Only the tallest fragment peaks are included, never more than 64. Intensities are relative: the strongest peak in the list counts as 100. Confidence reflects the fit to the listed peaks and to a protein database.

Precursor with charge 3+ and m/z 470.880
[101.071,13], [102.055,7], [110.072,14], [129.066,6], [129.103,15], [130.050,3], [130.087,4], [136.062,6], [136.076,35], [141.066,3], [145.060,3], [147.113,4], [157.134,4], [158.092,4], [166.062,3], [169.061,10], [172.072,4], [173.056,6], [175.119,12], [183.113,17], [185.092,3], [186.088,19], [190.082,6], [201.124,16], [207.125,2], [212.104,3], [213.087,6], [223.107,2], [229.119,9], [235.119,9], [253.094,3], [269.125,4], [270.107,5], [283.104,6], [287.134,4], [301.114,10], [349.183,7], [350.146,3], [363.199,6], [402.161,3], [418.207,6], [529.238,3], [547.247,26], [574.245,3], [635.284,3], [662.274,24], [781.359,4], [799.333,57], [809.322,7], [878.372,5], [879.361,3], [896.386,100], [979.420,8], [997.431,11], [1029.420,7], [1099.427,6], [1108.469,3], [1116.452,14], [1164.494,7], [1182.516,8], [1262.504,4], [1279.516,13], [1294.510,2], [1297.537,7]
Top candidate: LDGQTPHDERQD 99%
Mods: none; Bonds covered: 8 of 11; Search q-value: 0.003; Protein: SWI/SNF-related matrix-associated actin-dependent regulator of chromatin subfamily A member 5 (SMARCA5, O60264); Neutral mass: 1409.618 Da; Termini: one end was not made by the enzyme
Assignments:
[101.071,13] [immonium Q], [102.055,7] [immonium E], [110.072,14] [immonium H], [129.066,6] [n/a], [129.103,15] [n/a], [130.050,3] [n/a], [130.087,4] [n/a], [136.062,6] [n/a], [136.076,35] [n/a], [141.066,3] [n/a], [145.060,3] [DG-CO internal], [147.113,4] [n/a], [157.134,4] [n/a], [158.092,4] [GQ-CO internal], [166.062,3] [n/a], [169.061,10] [n/a], [172.072,4] [n/a], [173.056,6] [DG internal], [175.119,12] [n/a], [183.113,17] [n/a], [185.092,3] [n/a], [186.088,19] [GQ internal], [190.082,6] [n/a], [201.124,16] [a2], [207.125,2] [PH-CO internal], [212.104,3] [n/a], [213.087,6] [n/a], [223.107,2] [n/a], [229.119,9] [b2], [235.119,9] [PH internal], [253.094,3] [HD internal], [269.125,4] [GQT-H2O internal], [270.107,5] [n/a], [283.104,6] [n/a], [287.134,4] [GQT internal], [301.114,10] [DGQ internal], [349.183,7] [n/a], [350.146,3] [PHD internal], [363.199,6] [n/a], [402.161,3] [DGQT internal], [418.207,6] [y3], [529.238,3] [y4-H2O], [547.247,26] [y4], [574.245,3] [n/a], [635.284,3] [n/a], [662.274,24] [y5], [781.359,4] [n/a], [799.333,57] [y6], [809.322,7] [n/a], [878.372,5] [y7-H2O], [879.361,3] [y7-NH3], [896.386,100] [y7], [979.420,8] [y8-H2O], [997.431,11] [y8], [1029.420,7] [n/a], [1099.427,6] [n/a], [1108.469,3] [y9-NH3], [1116.452,14] [n/a], [1164.494,7] [y10-H2O], [1182.516,8] [y10], [1262.504,4] [n/a], [1279.516,13] [y11-H2O], [1294.510,2] [n/a], [1297.537,7] [y11]

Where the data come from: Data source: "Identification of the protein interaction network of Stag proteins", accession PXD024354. Derived from Homo sapiens. Sample details: strain: HCT116 RAD21-mAID-mClover OsTIR1; material: chromatin-bound protein immunoprecipitate. Proteolysis was carried out with trypsin. Instrument used: Q Exactive. Fragments with a clear isotope pattern were recalculated as singly charged ions.